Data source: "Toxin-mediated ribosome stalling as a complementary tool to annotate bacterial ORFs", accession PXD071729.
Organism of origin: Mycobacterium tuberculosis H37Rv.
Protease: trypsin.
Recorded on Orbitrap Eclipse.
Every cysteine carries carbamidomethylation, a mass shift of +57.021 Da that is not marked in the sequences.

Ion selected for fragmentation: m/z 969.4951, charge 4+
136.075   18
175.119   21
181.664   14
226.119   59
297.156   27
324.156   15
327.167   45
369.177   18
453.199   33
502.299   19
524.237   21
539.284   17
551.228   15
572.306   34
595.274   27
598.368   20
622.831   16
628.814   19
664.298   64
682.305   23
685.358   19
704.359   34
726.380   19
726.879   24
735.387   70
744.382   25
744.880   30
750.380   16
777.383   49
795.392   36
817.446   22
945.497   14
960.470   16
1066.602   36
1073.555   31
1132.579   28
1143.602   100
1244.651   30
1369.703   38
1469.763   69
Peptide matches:
* IEPQAPVDKDLYELPPEEAASIPQTPTQLSDVIDR (confidence 0.90)
Precursor error: -0.3 ppm | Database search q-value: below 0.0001 | From protein: Glutamine synthetase (glnA1, P9WN39) | Species: Mycobacterium tuberculosis | Precursor neutral mass: 3873.951 Da | Residues whose order the peaks leave open: I1-A5, P6-Y12, E13-L14, P15-I22, P23-Q24, P26-T27, S30-D31, V32-D34
Assigned peaks:
136.075   18 <Imm-Y>
175.119   21 <y1>
181.664   14 <none>
226.119   59 <internal PQ>
297.156   27 <internal PQA>
324.156   15 <internal PPE>
327.167   45 <internal PQT>
369.177   18 <none>
453.199   33 <internal PPEE>
502.299   19 <y4>
524.237   21 <internal PPEEA>
539.284   17 <b5>
551.228   15 <none>
572.306   34 <y10++>
595.274   27 <internal PPEEAA>
598.368   20 <none>
622.831   16 <y11++>
628.814   19 <none>
664.298   64 <none>
682.305   23 <none>
685.358   19 <b12++>
704.359   34 <y6>
726.380   19 <y13-H2O++>
726.879   24 <y13-NH3++>
735.387   70 <y13++>
744.382   25 <none>
744.880   30 <none>
750.380   16 <none>
777.383   49 <none>
795.392   36 <none>
817.446   22 <y7>
945.497   14 <y8>
960.470   16 <none>
1066.602   36 <none>
1073.555   31 <none>
1132.579   28 <y21++>
1143.602   100 <y10>
1244.651   30 <y11>
1369.703   38 <b12>
1469.763   69 <y13>